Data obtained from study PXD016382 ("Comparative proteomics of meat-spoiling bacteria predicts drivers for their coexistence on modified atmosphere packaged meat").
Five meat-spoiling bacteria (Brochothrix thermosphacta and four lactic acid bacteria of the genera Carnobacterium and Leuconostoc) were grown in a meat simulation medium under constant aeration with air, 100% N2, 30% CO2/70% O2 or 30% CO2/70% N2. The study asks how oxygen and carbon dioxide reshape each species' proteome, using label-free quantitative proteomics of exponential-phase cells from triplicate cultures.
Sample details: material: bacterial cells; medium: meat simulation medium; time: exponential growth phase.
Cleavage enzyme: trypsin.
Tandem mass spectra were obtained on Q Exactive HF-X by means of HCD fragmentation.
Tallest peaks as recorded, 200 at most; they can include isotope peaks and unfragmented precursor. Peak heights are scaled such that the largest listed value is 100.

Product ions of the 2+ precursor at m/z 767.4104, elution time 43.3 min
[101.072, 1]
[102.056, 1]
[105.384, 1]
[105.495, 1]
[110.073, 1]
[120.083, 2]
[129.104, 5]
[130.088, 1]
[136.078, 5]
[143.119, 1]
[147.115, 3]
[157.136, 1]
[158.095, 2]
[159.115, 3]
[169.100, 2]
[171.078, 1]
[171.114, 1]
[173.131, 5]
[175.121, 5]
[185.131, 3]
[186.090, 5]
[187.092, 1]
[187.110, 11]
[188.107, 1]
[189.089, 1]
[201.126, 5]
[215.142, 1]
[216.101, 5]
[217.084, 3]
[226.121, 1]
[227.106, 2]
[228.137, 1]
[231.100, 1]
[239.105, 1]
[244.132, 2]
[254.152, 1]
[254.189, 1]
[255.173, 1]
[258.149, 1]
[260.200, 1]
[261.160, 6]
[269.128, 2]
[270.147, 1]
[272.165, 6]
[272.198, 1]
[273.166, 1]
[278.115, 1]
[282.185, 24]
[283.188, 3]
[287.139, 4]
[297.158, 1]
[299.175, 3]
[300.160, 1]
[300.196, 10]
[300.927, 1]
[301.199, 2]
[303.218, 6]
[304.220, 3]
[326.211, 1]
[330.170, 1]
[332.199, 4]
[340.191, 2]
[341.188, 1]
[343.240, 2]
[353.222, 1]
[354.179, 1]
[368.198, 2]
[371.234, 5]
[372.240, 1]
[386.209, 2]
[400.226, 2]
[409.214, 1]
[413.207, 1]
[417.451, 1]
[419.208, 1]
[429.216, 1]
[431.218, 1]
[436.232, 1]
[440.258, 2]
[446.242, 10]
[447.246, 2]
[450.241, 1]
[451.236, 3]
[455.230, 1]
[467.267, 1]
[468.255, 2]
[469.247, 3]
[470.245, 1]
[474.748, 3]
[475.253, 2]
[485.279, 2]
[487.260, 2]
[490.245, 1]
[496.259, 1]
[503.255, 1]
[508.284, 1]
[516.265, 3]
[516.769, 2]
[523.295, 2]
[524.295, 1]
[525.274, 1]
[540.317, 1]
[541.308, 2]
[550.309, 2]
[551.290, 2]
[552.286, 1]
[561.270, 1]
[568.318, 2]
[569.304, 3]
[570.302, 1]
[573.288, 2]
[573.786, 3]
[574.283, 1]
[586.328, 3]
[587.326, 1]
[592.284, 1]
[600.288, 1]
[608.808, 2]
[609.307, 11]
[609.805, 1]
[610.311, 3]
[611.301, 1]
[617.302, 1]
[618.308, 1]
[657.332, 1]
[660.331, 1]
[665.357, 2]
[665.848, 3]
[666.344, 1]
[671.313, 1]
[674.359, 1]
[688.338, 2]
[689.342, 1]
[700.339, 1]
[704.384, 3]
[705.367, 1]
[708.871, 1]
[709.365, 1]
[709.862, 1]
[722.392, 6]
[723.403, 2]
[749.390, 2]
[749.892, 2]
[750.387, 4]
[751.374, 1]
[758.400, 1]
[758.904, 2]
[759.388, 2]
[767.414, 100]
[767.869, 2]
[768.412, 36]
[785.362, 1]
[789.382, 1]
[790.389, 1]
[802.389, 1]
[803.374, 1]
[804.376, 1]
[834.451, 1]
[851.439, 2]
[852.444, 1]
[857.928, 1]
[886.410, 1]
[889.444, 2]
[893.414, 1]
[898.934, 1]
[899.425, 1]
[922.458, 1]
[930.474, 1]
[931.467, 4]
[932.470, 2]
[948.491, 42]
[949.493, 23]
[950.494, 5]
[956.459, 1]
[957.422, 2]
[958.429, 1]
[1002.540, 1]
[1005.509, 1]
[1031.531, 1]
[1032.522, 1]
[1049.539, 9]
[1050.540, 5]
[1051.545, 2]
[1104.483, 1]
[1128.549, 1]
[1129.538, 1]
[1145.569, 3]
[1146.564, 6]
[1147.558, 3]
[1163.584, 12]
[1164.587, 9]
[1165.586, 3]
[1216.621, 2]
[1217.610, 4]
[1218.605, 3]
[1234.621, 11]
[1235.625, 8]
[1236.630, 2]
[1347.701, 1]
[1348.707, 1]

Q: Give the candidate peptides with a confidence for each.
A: VSIANTPELYNANK, probability 99%

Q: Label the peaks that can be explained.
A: imm E 102.056 | y1-H2O 129.104 | y1-NH3 130.088 | imm Y 136.078 | y1 147.115 | IA-CO internal 157.136 | AN-CO internal 158.095 | a2 159.115 | b2-H2O 169.100 | SI-CO internal 173.131 | IA internal 185.131 | AN internal 186.090 | AN internal isotope 187.092 | b2 187.110 | NT-CO internal 188.107 | SI internal 201.126 | NT internal 216.101 | PE internal 227.106 | y2-NH3 244.132 | SIA-H2O internal 254.152 | y2 261.160 | ANT-H2O internal 269.128 | SIA internal 272.165 | a3 272.198 | SIA internal isotope 273.166 | YN internal 278.115 | b3-H2O 282.185 | b3-H2O isotope 283.188 | ANT internal 287.139 | IAN internal 299.175 | b3 300.196 | b3 isotope 301.199 | y3 332.199 | PEL internal 340.191 | a4 343.240 | b4-H2O 353.222 | b4 371.234 | b4 isotope 372.240 | SIAN internal 386.209 | IANT internal 400.226 | y4-NH3 429.216 | y4 446.242 | y4 isotope 447.246 | b5-H2O 467.267 | b5-NH3 468.255 | y8^2 474.748 | y8^2 isotope 475.253 | b5 485.279 | PELY internal 503.255 | y9-H2O^2 516.265 | y9-H2O^2 isotope 516.769 | y9^2 525.274 | b6-H2O 568.318 | b6-NH3 569.304 | b6-NH3 isotope 570.302 | y10-H2O^2 573.288 | y10-NH3^2 573.786 | y10-NH3^2 isotope 574.283 | b6 586.328 | b6 isotope 587.326 | y5-NH3 592.284 | y11-H2O^2 608.808 | y5 609.307 | y5 isotope 610.311 | PELYN internal 617.302 | PELYN internal isotope 618.308 | y12-H2O^2 665.357 | y12-NH3^2 665.848 | y12-NH3^2 isotope 666.344 | y12^2 674.359 | PELYNA internal 688.338 | PELYNA internal isotope 689.342 | y6-NH3 705.367 | y13-H2O^2 708.871 | y13-NH3^2 709.365 | y13-NH3^2 isotope 709.862 | y6 722.392 | prec-H2O^2 758.400 | prec-H2O^2 isotope 758.904 | prec^2 767.414 | y7 851.439 | y7 isotope 852.444 | y8-H2O 930.474 | y8-NH3 931.467 | y8-NH3 isotope 932.470 | y8 948.491 | y8 isotope 949.493 | y8 2nd isotope 950.494 | y9-H2O 1031.531 | y9-NH3 1032.522 | y9 1049.539 | y9 isotope 1050.540 | y9 2nd isotope 1051.545 | y10-H2O 1145.569 | y10-NH3 1146.564 | y10-NH3 isotope 1147.558 | y10 1163.584 | y10 isotope 1164.587 | y10 2nd isotope 1165.586 | y11-H2O 1216.621 | y11 1234.621 | y11 isotope 1235.625 | y11 2nd isotope 1236.630 | y12 1347.701 | y12 isotope 1348.707